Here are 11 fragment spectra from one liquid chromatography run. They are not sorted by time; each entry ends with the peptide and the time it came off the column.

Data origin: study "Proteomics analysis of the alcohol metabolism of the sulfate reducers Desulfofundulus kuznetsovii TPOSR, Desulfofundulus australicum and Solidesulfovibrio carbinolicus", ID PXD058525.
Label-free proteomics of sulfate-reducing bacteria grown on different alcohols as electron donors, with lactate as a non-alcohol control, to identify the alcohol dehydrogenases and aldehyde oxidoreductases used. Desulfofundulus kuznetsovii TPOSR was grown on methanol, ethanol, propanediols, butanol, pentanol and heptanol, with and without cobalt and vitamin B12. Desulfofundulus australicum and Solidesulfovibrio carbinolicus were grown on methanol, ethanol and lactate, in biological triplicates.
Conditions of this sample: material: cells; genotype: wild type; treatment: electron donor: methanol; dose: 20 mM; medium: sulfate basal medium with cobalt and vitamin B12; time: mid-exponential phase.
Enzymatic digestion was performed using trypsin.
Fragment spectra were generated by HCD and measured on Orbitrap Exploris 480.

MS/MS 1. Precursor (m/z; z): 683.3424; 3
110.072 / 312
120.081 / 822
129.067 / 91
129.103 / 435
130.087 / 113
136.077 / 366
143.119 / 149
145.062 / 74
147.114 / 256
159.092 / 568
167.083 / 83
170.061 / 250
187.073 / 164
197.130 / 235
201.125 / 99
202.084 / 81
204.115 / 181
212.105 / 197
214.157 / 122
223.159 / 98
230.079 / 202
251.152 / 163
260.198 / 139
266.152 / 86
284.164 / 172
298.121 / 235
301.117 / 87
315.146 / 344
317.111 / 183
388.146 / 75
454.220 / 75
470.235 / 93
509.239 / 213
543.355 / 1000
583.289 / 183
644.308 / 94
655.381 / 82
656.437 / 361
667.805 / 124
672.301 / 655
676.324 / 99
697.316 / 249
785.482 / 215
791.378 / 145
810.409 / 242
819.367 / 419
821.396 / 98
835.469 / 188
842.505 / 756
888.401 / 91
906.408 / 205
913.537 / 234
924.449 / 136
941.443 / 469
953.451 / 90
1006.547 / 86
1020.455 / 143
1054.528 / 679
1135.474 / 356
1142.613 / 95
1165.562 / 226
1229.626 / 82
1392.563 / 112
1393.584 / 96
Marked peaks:
147.11: y1
260.20: y2
543.36: y5
656.44: y6
785.48: y7
842.51: y8
913.54: y9
1142.61: y12
1229.63: y13
251.15: b2
509.24: b4
672.30: b5
819.37: b6
906.41: b7
1020.46: b9
1135.47: b10
1392.56: b13
129.10: y1-H2O
130.09: y1-NH3
888.40: b7-H2O
223.16: a2
644.31: a5
791.38: a6
129.07: internal AG
145.06: internal SG
187.07: internal DA
202.08: internal SGG
230.08: internal GGD
266.15: internal PSV-H2O
284.16: internal PSV
301.12: internal GGDA
317.11: internal SGGD
110.07: immonium H
120.08: immonium F
136.08: immonium Y
Top hit: HIEEYFSGGDAGEIPSVLK (confidence 0.99)
RT: 31.6 min

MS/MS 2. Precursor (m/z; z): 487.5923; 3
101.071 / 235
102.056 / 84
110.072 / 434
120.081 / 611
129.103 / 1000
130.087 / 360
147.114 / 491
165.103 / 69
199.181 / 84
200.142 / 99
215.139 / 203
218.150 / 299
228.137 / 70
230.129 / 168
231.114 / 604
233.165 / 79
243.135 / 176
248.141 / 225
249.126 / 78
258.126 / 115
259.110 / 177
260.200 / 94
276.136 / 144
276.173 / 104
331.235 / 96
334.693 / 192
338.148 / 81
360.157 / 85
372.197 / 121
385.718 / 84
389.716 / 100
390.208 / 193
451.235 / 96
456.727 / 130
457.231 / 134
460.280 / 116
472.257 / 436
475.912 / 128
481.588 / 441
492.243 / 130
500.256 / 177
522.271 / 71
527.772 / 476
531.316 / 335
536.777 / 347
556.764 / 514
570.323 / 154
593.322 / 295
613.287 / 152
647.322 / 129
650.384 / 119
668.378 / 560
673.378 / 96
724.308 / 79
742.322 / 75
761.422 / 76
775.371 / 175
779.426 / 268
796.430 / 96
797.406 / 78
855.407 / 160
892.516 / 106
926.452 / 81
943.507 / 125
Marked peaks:
147.11: y1
218.15: y2
331.24: y3
460.28: y4
531.32: y5
668.38: y6
334.69: y6^2
796.43: y7
943.51: y8
472.26: y8^2
536.78: y9^2
593.32: y10^2
276.14: b2
129.10: y1-H2O
130.09: y1-NH3
200.14: y2-H2O
389.72: y7-H2O^2
390.21: y7-NH3^2
527.77: y9-H2O^2
258.13: b2-H2O
259.11: b2-NH3
372.20: b3-NH3
500.26: b4-H2O
647.32: b5-H2O
456.73: b7-H2O^2
492.24: b8-H2O^2
556.76: b9-H2O^2
101.07: a1
248.14: a2
481.59: p-H2O^3
215.14: internal LE-CO
243.14: internal LE
338.15: internal HAE
451.24: internal HAEI
102.06: immonium E
110.07: immonium H
120.08: immonium F
457.23: b7-H2O^2 isotope
Top hit: QFLEFQHAEIAK (confidence 0.99)
RT: 26.4 min

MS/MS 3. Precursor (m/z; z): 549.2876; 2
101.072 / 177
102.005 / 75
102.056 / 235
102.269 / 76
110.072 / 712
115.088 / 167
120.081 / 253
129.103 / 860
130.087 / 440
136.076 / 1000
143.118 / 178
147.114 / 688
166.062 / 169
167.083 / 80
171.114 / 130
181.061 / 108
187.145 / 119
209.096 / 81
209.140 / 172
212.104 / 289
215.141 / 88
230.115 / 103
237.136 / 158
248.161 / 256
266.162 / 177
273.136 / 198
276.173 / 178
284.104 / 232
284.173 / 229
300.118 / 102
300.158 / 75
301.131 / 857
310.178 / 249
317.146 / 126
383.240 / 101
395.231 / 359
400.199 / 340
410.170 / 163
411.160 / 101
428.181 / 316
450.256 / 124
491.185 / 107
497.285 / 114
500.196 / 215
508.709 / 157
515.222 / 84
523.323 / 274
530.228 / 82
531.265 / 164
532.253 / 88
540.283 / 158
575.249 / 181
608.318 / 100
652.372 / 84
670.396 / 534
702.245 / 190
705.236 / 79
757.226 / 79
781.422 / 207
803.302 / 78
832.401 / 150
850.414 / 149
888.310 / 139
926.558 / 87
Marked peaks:
147.11: y1
248.16: y2
395.23: y3
523.32: y4
670.40: y5
450.26: y7^2
300.12: b3
428.18: b4
575.25: b5
850.41: b7
129.10: y1-H2O
130.09: y1-NH3
781.42: y6-NH3
181.06: b2-H2O
410.17: b4-H2O
832.40: b7-H2O
540.28: p-H2O^2
317.15: internal STQ
101.07: immonium Q
120.08: immonium F
Top hit: (-17.03)-QSTQFKFTK (confidence 0.99)
RT: 22.2 min

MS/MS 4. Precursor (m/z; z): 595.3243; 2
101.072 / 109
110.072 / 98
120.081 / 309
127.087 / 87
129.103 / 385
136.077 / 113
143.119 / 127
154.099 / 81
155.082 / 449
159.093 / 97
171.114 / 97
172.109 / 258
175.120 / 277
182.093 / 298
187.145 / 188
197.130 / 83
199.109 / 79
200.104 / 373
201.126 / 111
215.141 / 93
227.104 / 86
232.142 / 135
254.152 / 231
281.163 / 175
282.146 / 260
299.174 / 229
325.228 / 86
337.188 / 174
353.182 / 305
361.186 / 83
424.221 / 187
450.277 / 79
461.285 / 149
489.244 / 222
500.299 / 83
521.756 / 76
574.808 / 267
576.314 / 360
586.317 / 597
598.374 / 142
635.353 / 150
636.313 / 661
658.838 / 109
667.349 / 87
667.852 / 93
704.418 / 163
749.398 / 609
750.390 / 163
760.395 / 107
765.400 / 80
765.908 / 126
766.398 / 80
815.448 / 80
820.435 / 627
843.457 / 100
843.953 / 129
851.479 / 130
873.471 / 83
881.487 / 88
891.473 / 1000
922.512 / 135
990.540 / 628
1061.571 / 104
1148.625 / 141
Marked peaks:
175.12: y1
232.14: y2
361.19: y3
489.24: y4
636.31: y5
749.40: y6
820.44: y7
891.47: y8
990.54: y9
1061.57: y10
200.10: b2
299.17: b3
873.47: y8-H2O
182.09: b2-H2O
281.16: b3-H2O
282.15: b3-NH3
353.18: b4-NH3
424.22: b5-NH3
101.07: a1
172.11: a2
586.32: p-H2O^2
143.12: internal AV-CO
171.11: internal AV
120.08: immonium F
Top hit: QAVAALFQEGR (confidence 0.99)
RT: 27.3 min

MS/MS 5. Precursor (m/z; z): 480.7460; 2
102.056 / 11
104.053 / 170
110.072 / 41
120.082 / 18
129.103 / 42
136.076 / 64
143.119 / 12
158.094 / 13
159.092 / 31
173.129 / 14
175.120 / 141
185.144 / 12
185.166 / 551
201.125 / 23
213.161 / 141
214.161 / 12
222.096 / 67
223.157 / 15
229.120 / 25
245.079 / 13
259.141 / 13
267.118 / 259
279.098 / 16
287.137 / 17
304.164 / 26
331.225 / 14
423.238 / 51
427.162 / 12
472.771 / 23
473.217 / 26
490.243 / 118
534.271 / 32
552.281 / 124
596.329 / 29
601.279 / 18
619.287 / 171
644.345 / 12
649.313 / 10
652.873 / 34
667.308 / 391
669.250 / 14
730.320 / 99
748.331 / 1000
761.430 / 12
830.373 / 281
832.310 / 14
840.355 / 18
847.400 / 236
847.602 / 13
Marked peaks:
175.12: y1
304.16: y2
490.24: y3
619.29: y4
748.33: y5
847.40: y6
213.16: b2
158.09: y1-NH3
287.14: y2-NH3
473.22: y3-NH3
601.28: y4-H2O
730.32: y5-H2O
830.37: y6-NH3
185.17: a2
201.13: internal VE-CO
229.12: internal VE
102.06: immonium E
159.09: immonium W
Top hit: LVEEWER (confidence 0.99)
RT: 21.4 min

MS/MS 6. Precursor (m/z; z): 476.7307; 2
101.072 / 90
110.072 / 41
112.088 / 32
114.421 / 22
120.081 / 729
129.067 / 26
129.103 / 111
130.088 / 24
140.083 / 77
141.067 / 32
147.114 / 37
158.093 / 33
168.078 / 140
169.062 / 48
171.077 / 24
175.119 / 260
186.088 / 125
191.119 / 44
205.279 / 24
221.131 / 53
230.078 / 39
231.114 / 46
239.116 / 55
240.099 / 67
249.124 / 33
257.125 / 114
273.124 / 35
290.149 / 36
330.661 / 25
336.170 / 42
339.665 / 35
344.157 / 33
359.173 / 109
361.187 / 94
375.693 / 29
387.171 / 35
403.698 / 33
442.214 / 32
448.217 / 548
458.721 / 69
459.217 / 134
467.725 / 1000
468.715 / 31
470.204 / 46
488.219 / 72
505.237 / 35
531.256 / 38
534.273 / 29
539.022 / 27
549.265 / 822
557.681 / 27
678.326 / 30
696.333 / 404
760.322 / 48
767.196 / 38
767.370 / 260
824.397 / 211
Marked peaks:
175.12: y1
290.15: y2
361.19: y3
448.22: y4
549.27: y5
696.33: y6
767.37: y7
824.40: y8
186.09: b2
257.13: b3
273.12: y2-NH3
344.16: y3-NH3
531.26: y5-H2O
678.33: y6-H2O
339.67: y6-H2O^2
403.70: y8-H2O^2
168.08: b2-H2O
169.06: b2-NH3
239.12: b3-H2O
240.10: b3-NH3
387.17: b4-NH3
488.22: b5-NH3
760.32: b8-H2O
101.07: a1
158.09: a2
467.73: p-H2O^2
129.07: internal GA
221.13: internal FT-CO
231.11: internal FT-H2O
249.12: internal FT
112.09: immonium R-NH3
120.08: immonium F
Top hit: QGAFTSADR (confidence 0.99)
RT: 11.7 min

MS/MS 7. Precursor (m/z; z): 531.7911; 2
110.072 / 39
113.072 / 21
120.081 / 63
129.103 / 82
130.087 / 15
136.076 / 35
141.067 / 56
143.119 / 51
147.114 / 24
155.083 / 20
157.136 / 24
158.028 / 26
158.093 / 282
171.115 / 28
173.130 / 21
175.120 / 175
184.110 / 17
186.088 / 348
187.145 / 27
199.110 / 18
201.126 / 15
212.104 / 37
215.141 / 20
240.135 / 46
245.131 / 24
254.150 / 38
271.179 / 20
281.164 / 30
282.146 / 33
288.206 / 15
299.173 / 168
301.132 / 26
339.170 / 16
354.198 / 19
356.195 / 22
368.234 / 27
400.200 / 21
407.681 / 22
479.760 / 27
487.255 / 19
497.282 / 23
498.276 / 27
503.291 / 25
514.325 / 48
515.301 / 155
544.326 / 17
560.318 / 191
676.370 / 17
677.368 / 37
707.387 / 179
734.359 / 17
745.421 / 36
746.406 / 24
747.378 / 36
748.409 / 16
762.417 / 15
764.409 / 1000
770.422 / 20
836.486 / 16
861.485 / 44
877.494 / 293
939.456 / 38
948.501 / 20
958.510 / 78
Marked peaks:
175.12: y1
288.21: y2
560.32: y5
707.39: y6
354.20: y6^2
764.41: y7
877.49: y8
186.09: b2
299.17: b3
356.20: b4
747.38: y7-NH3
281.16: b3-H2O
282.15: b3-NH3
339.17: b4-NH3
158.09: a2
271.18: a3
143.12: internal IG-CO
171.12: internal IG
120.08: immonium F
Top hit: NAIGFGSQIR (confidence 0.99)
RT: 23.3 min

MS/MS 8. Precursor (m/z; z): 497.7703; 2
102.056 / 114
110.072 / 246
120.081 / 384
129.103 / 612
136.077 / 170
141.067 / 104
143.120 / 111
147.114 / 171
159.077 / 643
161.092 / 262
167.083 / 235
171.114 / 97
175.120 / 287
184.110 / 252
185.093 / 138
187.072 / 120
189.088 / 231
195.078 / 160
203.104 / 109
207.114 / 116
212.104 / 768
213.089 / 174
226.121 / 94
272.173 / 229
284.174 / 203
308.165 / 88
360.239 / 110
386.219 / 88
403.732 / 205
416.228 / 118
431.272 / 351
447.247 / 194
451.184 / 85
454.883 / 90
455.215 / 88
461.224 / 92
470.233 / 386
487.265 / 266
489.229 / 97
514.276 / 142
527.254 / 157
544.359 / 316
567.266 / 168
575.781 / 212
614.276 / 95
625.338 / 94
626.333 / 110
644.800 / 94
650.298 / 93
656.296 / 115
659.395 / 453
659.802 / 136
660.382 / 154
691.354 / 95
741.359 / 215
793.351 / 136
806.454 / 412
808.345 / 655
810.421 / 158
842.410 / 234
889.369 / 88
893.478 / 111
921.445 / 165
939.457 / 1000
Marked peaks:
175.12: y1
360.24: y3
431.27: y4
544.36: y5
659.40: y6
806.45: y7
403.73: y7^2
893.48: y8
447.25: y8^2
189.09: b2
451.18: b4
161.09: a2
308.17: a3
120.08: immonium F
Top hit: TSFDIAGKR (confidence 0.99)
RT: 15.5 min

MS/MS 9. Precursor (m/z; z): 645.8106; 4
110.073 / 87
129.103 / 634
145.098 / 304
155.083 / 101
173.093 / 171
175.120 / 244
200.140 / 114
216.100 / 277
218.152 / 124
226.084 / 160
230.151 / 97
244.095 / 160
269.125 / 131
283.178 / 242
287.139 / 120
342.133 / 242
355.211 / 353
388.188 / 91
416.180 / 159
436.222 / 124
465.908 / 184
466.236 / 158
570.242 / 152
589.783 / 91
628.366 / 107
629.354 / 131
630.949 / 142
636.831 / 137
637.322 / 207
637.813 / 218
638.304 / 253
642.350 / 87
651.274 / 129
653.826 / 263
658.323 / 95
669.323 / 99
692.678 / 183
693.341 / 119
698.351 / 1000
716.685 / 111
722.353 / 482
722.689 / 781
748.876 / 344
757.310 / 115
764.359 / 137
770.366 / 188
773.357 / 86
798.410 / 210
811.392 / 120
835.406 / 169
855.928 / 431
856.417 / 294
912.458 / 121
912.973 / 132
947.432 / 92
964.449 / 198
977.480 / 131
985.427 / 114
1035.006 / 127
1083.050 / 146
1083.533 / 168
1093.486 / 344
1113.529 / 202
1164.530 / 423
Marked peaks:
218.15: y2
355.21: y3
658.32: y6
773.36: y7
1113.53: y10
698.35: y13^2
465.91: y13^3
748.88: y14^2
798.41: y15^2
855.93: y16^2
912.46: y17^2
1083.05: y20^2
722.35: y20^3
173.09: b2
287.14: b3
416.18: b4
757.31: b7
985.43: b9
200.14: y2-H2O
155.08: b2-H2O
269.13: b3-H2O
145.10: a2
388.19: a4
283.18: internal PGK
342.13: internal EPD
570.24: internal PDEID
110.07: immonium H
722.69: y20^3 isotope
Top hit: ATNEPDEIDVTPGKPKDDSTDHKA (confidence 0.99)
RT: 13.6 min

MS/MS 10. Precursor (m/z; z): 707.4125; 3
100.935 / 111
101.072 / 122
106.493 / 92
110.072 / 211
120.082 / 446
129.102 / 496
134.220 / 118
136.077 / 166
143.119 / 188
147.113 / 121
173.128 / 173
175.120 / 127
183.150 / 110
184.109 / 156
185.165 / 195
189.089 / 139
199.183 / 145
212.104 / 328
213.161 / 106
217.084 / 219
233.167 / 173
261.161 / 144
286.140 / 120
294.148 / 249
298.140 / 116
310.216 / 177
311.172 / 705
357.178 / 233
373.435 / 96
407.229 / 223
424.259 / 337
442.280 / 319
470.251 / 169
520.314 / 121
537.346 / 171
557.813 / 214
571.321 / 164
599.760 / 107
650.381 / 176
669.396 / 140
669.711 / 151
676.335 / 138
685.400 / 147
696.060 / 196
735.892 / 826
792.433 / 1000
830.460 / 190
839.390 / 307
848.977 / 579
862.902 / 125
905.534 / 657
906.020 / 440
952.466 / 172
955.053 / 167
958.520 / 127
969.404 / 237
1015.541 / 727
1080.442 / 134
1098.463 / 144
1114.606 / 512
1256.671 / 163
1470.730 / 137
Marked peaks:
175.12: y1
442.28: y4
571.32: y5
830.46: y7
958.52: y8
1015.54: y9
1114.61: y10
557.81: y10^2
735.89: y14^2
792.43: y15^2
848.98: y16^2
905.53: y17^2
955.05: y18^2
212.10: b2
311.17: b3
424.26: b4
537.35: b5
294.15: b3-NH3
407.23: b4-NH3
520.31: b5-NH3
184.11: a2
185.17: internal VL-CO
213.16: internal VL
286.14: internal LGD
310.22: internal PVL
357.18: internal LGDA
101.07: immonium Q
Top hit: NPVLILGDAIVGQMKEPVAR (confidence 0.90)
RT: 42.0 min

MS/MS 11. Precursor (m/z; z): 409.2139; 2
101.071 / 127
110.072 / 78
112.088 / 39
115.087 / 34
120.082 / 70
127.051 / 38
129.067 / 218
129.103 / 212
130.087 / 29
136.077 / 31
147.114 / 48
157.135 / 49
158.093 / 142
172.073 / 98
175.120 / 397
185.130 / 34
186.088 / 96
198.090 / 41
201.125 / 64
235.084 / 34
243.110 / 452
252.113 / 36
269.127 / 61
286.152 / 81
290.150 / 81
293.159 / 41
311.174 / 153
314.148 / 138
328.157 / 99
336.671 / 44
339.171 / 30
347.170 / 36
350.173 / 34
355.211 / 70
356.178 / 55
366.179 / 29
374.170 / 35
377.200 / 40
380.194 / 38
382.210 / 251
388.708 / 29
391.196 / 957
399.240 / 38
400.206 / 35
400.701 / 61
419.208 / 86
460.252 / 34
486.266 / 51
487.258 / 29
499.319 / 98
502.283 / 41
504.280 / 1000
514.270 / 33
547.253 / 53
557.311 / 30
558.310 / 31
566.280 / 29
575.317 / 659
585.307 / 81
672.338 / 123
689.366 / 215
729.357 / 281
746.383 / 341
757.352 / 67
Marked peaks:
175.12: y1
290.15: y2
391.20: y3
504.28: y4
575.32: y5
689.37: y6
746.38: y7
129.07: b2
243.11: b3
314.15: b4
158.09: y1-NH3
374.17: y3-NH3
486.27: y4-H2O
487.26: y4-NH3
557.31: y5-H2O
672.34: y6-NH3
336.67: y6-NH3^2
729.36: y7-NH3
101.07: a2
286.15: a4
400.21: p-H2O^2
400.70: p-NH3^2
157.14: internal AL-CO
172.07: internal GN
185.13: internal AL
186.09: internal NA
112.09: immonium R-NH3
Top hit: AGNALTDR (confidence 0.99)
RT: 10.6 min